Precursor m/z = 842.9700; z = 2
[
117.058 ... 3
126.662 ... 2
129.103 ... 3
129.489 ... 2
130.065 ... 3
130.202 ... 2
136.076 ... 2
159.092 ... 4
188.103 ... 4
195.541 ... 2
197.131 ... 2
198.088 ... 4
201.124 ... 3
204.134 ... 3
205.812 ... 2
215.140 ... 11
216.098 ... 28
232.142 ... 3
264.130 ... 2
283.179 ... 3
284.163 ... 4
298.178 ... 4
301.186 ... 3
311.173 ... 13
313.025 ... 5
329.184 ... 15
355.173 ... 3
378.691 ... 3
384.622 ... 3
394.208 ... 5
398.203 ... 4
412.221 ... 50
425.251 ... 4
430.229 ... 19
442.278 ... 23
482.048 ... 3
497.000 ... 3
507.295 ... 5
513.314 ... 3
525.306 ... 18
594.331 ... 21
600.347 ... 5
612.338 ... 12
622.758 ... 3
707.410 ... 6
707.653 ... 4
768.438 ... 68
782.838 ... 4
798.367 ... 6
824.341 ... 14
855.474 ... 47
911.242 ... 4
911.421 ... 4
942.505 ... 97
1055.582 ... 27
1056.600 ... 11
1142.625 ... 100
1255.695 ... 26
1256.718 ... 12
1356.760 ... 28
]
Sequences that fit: {"NTLTISISSPASAPIGR": "high, 99%"}
Formula: C72H125N21O25
Calculated mass: 1683.9155 Da
Precursor error: +5.9 ppm
Intensity explained: 79%
Organism: Homo sapiens
Observed mass: 1683.925 Da
Residues whose order the peaks leave open: N1-T2, P10-A11, P14-I15, G16-R17
Annotation:
[
117.058 ... 3 <unknown>
126.662 ... 2 <unknown>
129.103 ... 3 <unknown>
129.489 ... 2 <unknown>
130.065 ... 3 <unknown>
130.202 ... 2 <unknown>
136.076 ... 2 <unknown>
159.092 ... 4 <unknown>
188.103 ... 4 <a2>
195.541 ... 2 <unknown>
197.131 ... 2 <int. TL-18>
198.088 ... 4 <b2-18>
201.124 ... 3 <int. IS>
204.134 ... 3 <unknown>
205.812 ... 2 <unknown>
215.140 ... 11 <int. TL>
216.098 ... 28 <b2>
232.142 ... 3 <y2>
264.130 ... 2 <unknown>
283.179 ... 3 <unknown>
284.163 ... 4 <unknown>
298.178 ... 4 <unknown>
301.186 ... 3 <a3>
311.173 ... 13 <b3-18>
313.025 ... 5 <unknown>
329.184 ... 15 <b3>
355.173 ... 3 <unknown>
378.691 ... 3 <unknown>
384.622 ... 3 <unknown>
394.208 ... 5 <unknown>
398.203 ... 4 <unknown>
412.221 ... 50 <b4-18>
425.251 ... 4 <y4-17>
430.229 ... 19 <b4>
442.278 ... 23 <y4>
482.048 ... 3 <unknown>
497.000 ... 3 <unknown>
507.295 ... 5 <unknown>
513.314 ... 3 <y5>
525.306 ... 18 <b5-18>
594.331 ... 21 <unknown>
600.347 ... 5 <y6>
612.338 ... 12 <b6-18>
622.758 ... 3 <unknown>
707.410 ... 6 <unknown>
707.653 ... 4 <unknown>
768.438 ... 68 <y8>
782.838 ... 4 <unknown>
798.367 ... 6 <unknown>
824.341 ... 14 <unknown>
855.474 ... 47 <y9>
911.242 ... 4 <unknown>
911.421 ... 4 <unknown>
942.505 ... 97 <y10>
1055.582 ... 27 <y11>
1056.600 ... 11 <unknown>
1142.625 ... 100 <y12>
1255.695 ... 26 <y13>
1256.718 ... 12 <unknown>
1356.760 ... 28 <y14>
]

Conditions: Taxonomy: Homo sapiens. Precursor fragmentation: HCD.